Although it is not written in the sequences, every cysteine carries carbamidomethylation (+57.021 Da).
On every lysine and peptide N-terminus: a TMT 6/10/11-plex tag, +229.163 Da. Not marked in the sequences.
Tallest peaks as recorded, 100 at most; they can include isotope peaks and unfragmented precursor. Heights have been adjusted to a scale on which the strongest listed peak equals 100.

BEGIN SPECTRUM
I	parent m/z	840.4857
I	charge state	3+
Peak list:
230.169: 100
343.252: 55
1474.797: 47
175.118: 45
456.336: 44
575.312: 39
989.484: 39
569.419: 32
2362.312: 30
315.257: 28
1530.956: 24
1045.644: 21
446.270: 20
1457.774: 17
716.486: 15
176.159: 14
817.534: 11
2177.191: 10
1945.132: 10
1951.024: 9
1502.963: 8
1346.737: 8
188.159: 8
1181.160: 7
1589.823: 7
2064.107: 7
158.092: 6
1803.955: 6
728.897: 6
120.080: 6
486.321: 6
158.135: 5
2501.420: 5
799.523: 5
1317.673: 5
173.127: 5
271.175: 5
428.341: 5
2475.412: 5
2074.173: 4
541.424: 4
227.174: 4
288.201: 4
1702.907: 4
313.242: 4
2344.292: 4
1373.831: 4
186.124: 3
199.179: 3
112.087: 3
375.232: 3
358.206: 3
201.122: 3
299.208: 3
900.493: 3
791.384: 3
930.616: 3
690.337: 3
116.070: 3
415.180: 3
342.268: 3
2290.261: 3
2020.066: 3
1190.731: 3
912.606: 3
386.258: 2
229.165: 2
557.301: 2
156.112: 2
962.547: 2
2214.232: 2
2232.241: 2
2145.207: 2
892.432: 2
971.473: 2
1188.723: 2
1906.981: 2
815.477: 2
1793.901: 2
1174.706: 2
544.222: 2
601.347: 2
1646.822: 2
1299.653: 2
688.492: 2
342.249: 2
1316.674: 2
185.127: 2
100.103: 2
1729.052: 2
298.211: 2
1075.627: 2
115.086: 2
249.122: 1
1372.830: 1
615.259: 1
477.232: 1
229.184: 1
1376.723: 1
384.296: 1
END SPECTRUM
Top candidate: ILIFTLDQKPTTDEASIR - near certain
PTMs: only the fixed ones; Formula: C108[13C]8H193N25[15N]2O34; Monoisotopic mass: 2518.4412 Da; Explained intensity: 83%; Backbone bonds with an ion: 17 of 17; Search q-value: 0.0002; Source protein: VWFA domain-containing protein (NEMVEDRAFT_v1g207953, A7S7E3); Protein positions: 4721-4738; Measured neutral mass: 2518.435 Da; Residues whose order the peaks leave open: none
Annotated peaks: 112.087 = imm. R-NH3, 120.080 = imm. F, 158.092 = y1-NH3, 173.127 = int SI-CO, 175.118 = y1, 199.179 = int LI-CO, 201.122 = int SI, 227.174 = int LI, 230.169 = intact tag, 249.122 = int FT, 271.175 = y2-NH3, 288.201 = y2, 315.257 = a1, 343.252 = b1, 358.206 = y3-NH3, 375.232 = y3, 415.180 = int PTTD, 428.341 = a2, 446.270 = y4, 456.336 = b2, 477.232 = int FTLD, 486.321 = int QK, 541.424 = a3, 544.222 = int PTTDE, 557.301 = y5-H2O, 569.419 = b3, 575.312 = y5, 601.347 = int DQK, 615.259 = int PTTDEA, 688.492 = a4, 690.337 = y6, 716.486 = b4, 728.897 = y11-H2O++, 791.384 = y7, 799.523 = b5-H2O, 817.534 = b5, 892.432 = y8, 912.606 = b6-H2O, 930.616 = b6, 971.473 = y9-H2O, 989.484 = y9, 1045.644 = b7, 1346.737 = y10, 1457.774 = y11-NH3, 1474.797 = y11, 1502.963 = a9, 1530.956 = b9, 1589.823 = y12, 1702.907 = y13, 1729.052 = b11, 1803.955 = y14, 1945.132 = b13, 1951.024 = y15, 2064.107 = y16, 2074.173 = b14, 2145.207 = b15, 2177.191 = y17, 2214.232 = b16-H2O, 2232.241 = b16

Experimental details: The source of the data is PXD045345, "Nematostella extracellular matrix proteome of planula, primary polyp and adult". Sample origin: Nematostella vectensis. Sample conditions: material: decellularized mesoglea (extracellular matrix). Protease used: trypsin. The mass spectrometer was Q Exactive.